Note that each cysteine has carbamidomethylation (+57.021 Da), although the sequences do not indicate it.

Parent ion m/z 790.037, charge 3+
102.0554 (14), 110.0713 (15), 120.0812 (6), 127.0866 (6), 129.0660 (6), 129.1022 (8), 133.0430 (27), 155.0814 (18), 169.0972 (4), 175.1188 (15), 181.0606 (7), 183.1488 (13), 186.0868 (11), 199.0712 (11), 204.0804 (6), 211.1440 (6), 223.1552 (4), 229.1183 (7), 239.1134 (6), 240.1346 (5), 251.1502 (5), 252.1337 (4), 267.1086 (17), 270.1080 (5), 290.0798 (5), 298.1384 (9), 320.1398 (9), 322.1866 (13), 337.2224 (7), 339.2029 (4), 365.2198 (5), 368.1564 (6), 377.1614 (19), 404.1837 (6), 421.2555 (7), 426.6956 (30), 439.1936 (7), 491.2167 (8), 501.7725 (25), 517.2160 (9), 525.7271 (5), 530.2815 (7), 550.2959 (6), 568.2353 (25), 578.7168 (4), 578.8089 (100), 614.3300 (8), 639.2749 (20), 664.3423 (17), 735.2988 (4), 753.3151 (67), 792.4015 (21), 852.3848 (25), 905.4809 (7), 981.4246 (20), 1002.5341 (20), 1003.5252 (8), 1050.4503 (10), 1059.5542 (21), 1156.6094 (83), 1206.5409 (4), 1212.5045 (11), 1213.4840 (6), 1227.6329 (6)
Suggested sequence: HETAEANVECAPGPLQNEVFR (99%)
PTMs: only the fixed ones | Chemical formula: C100H154N30O35S | Explained intensity: 85% | Cleavages seen: 19 of 20 | Protein match: Kininogen-1 (LOC106613935, A0A1S3T6N2) | Residues: 246-266 | Taxon: Salmo salar | Order not fixed by the main ion series: H1-E2
Matched peaks:
- 102.0554: E immonium
- 110.0713: H immonium
- 120.0812: F immonium
- 127.0866: internal-PG-CO
- 133.0430: C(cam) immonium
- 155.0814: internal-PG
- 169.0972: internal-AP
- 175.1188: y1
- 183.1488: internal-PL-CO
- 186.0868: internal-AN
- 211.1440: internal-PL
- 229.1183: internal-VE
- 239.1134: a2
- 252.1337: internal-PGP
- 267.1086: b2
- 290.0798: internal-EC
- 320.1398: b6++
- 322.1866: y2
- 339.2029: internal-PLQ
- 365.2198: internal-PGPL
- 368.1564: b3
- 377.1614: b7++
- 421.2555: y3
- 426.6956: b8++
- 439.1936: b4
- 491.2167: b9++
- 501.7725: y8++
- 530.2815: y9++
- 550.2959: y4
- 568.2353: b5
- 578.8089: y10++
- 614.3300: y11++
- 639.2749: b6
- 664.3423: y5
- 735.2988: b7-H2O
- 753.3151: b7
- 792.4015: y6
- 852.3848: b8
- 905.4809: y7
- 981.4246: b9
- 1002.5341: y8
- 1059.5542: y9
- 1156.6094: y10
- 1212.5045: b11

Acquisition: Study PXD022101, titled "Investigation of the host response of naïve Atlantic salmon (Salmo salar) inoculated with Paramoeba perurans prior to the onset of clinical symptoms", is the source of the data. Sample: Salmo salar. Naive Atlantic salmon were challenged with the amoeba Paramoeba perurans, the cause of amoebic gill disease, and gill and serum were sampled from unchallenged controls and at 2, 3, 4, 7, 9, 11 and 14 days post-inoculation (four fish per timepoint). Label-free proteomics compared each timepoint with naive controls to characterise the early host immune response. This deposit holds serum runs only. Recorded for this sample: material: blood serum. Enzymatic digestion was performed using trypsin. The fragmentation method was HCD, and the measurements were made on Q Exactive.